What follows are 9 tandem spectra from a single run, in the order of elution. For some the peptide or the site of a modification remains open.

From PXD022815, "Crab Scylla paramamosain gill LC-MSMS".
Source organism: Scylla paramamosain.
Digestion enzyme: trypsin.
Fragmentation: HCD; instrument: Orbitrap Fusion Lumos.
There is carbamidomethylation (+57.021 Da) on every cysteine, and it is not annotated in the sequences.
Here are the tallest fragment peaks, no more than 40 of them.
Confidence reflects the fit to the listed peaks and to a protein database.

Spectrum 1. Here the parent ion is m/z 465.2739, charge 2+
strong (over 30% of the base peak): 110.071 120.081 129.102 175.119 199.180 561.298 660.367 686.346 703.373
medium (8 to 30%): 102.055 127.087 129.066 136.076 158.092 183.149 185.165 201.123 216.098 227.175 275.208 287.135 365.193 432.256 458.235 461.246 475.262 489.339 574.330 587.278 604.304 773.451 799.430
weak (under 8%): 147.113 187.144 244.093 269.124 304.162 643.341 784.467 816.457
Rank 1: LLVEK(+43.01)ER
Confidence: high
Mass error: -1.0 ppm; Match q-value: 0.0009
Labelled peaks:
- a2, 199.180
- y5-NH3, 686.346
- y1, 175.119
- y5, 703.373
- b2, 227.175
- y4, 604.304
- y4-NH3, 587.278
- E immonium, 102.055
- y6-NH3, 799.430
- y1-NH3, 158.092
- y3-NH3, 458.235
- y3, 475.262
- y2-NH3, 287.135
- y2, 304.162
- y6, 816.457

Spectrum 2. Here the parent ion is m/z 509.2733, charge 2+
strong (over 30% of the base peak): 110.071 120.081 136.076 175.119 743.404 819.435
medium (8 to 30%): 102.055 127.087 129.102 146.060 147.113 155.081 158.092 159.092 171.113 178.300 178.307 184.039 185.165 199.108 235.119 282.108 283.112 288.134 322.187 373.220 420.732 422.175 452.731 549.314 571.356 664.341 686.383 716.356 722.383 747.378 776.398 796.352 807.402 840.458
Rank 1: IPGN(+0.98)M(+15.99)LVTR
Confidence: low
Labelled peaks:
- y1, 175.119
- y7-CH4SO, 743.404
- y7, 807.402
- y8++, 452.731
- y5-CH4SO, 571.356
- y8-CH4SO++, 420.732
- y6-CH4SO, 686.383
- y8-CH4SO, 840.458
- y1-NH3, 158.092

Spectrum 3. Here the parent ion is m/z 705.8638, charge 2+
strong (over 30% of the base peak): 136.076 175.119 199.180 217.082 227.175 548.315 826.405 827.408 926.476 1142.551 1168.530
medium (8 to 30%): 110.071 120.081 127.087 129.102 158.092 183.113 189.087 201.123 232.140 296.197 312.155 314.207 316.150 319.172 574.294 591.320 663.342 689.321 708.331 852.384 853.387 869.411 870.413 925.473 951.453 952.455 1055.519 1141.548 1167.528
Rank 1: no reliable match

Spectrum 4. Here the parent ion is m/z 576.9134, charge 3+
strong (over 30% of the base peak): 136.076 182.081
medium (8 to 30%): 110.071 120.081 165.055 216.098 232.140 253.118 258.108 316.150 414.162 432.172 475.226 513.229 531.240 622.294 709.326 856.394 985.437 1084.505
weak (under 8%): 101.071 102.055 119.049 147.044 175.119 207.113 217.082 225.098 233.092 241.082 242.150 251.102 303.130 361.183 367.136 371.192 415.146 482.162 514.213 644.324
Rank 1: YDN(+0.98)NHVEFSFNEGR
Confidence: low
Could also be: YDNN(+0.98)HVEFSFNEGR (low)
The peaks do not settle the modification site.
Labelled peaks for the first candidate:
- Y immonium, 136.076
- y8, 985.437
- F immonium, 120.081
- y9, 1084.505
- H immonium, 110.071
- y7, 856.394
- y2, 232.140
- y6, 709.326
- y4, 475.226
- y5, 622.294
- E immonium, 102.055
- y1, 175.119
- int. DN(+0.98)NH, 482.162
- a2, 251.102
- int. N(+0.98)NH, 367.136
- y3, 361.183

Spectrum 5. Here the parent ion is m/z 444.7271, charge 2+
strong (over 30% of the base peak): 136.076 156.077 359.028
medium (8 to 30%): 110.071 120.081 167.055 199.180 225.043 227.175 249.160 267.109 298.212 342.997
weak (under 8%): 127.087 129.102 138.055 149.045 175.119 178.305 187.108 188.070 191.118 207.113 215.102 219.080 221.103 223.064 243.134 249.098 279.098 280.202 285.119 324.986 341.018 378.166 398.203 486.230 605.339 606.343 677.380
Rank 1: LYDVLEH
Confidence: low
Labelled peaks:
- Y immonium, 136.076
- y1, 156.077
- H immonium, 110.071
- y2-H2O, 267.109
- a2, 249.160
- y2, 285.119
- y3, 398.203
- int. YDV, 378.166

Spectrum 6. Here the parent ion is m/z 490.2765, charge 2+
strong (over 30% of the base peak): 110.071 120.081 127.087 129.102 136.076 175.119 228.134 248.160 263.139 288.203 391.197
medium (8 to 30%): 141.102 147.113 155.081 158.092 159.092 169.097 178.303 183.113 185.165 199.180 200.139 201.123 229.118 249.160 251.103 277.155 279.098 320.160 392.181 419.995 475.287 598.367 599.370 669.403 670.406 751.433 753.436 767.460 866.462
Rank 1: LDYINITK
Confidence: high
Mass error: -0.2 ppm; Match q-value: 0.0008; Peptide ends: one end was not made by the enzyme
Labelled peaks:
- Y immonium, 136.076
- y1-H2O, 129.102
- y2, 248.160
- int. YIN, 391.197
- a2, 201.123
- y4, 475.287
- b2, 229.118
- y1, 147.113
- b3, 392.181
- y6, 751.433
- y7, 866.462

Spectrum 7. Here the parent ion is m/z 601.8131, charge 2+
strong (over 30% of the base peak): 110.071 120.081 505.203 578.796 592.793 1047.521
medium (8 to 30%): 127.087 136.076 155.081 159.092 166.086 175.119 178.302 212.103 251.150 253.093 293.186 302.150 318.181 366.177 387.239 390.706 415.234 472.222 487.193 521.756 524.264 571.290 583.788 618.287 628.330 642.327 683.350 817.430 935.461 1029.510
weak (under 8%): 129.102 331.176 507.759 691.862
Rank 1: LGPGFILHDSF
Confidence: high
Mass error: -1.3 ppm; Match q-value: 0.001; Peptide ends: one end was not made by the enzyme
Labelled peaks:
- H immonium, 110.071
- y4, 505.203
- F immonium, 120.081
- int. PGF, 302.150
- int. LHD, 366.177
- y5, 618.287
- y8, 935.461
- y1, 166.086
- y4-H2O, 487.193
- int. GPG, 212.103
- int. PGFI, 415.234
- int. GFI, 318.181
- y9-H2O++, 507.759

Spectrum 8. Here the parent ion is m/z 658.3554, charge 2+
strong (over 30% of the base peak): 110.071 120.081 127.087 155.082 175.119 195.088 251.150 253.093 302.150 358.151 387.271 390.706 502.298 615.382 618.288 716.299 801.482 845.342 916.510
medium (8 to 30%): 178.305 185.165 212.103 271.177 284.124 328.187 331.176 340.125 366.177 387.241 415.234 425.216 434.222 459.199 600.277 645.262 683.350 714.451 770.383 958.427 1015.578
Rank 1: LGPGFILHDSFL
Confidence: low
Labelled peaks:
- F immonium, 120.081
- H immonium, 110.071
- y5, 618.288
- y5-H2O, 600.277

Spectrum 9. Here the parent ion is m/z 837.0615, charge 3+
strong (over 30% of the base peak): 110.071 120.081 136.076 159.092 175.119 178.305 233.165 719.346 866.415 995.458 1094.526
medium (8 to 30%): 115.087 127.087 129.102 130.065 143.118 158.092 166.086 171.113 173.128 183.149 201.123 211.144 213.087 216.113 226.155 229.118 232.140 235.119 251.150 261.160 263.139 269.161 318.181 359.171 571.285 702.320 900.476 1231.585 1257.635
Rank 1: unknown